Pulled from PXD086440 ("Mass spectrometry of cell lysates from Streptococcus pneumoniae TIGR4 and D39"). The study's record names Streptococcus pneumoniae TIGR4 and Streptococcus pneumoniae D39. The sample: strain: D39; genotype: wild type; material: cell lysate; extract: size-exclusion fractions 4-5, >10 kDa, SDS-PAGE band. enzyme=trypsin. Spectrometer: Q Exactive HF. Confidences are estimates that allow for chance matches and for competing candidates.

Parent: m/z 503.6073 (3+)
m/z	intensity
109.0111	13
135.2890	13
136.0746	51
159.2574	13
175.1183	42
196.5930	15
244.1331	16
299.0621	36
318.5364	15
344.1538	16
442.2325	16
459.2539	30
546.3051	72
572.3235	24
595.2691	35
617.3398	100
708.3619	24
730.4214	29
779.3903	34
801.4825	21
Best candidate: KDTSYIALASNAVR, probability 99%
PTMs: none
Formula: C65H109N19O22
Bond coverage: 7 of 13
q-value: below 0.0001
Measured neutral mass: 1507.800 Da
Labelled peaks: 175.1183 [y1] | 546.3051 [y5] | 617.3398 [y6] | 730.4214 [y7] | 244.1331 [b2] | 595.2691 [b5] | 708.3619 [b6] | 779.3903 [b7] | 442.2325 [y4-NH3] | 136.0746 [Imm-Y]